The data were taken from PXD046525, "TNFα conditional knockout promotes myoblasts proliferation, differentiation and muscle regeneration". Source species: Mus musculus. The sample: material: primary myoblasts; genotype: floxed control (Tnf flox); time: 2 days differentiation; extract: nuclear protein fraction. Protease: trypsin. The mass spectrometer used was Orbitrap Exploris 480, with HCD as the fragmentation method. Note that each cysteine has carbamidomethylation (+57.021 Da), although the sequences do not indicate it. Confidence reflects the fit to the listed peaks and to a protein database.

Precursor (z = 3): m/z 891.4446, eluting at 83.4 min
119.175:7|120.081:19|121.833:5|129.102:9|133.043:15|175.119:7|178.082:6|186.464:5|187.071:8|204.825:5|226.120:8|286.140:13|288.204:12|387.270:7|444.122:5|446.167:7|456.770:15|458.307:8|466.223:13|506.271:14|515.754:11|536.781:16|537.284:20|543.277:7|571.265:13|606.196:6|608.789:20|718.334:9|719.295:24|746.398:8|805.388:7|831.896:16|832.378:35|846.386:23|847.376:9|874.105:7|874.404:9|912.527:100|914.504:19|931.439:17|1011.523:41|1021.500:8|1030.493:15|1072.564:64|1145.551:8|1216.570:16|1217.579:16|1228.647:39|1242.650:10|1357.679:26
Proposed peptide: ICDGCIIVVDAVEGVCPQTQAVLR, probability 0.99
Modified residues: only the fixed ones | Share of listed intensity explained: 62% | Source protein: Elongation factor-like GTPase 1 (Efl1, Q8C0D5) | Neutral mass: 2671.312 Da | Order not shown by the fragments: I1-G4, G14-V15, P17-Q20
Peak identities: y1 (175.12), y2 (288.20), y3 (387.27), y4 (458.31), y8 (912.53), y8^2 (456.77), y9 (1072.56), y9^2 (536.78), y11 (1228.65), y12 (1357.68), b4 (446.17), b5 (606.20), b6 (719.30), b7 (832.38), b8 (931.44), b9 (1030.49), b10 (1145.55), b11 (1216.57), internal DA (187.07), internal PQ (226.12), internal VDA (286.14), Imm-C(cam) (133.04), y9^2 13C (537.28), b11 13C (1217.58)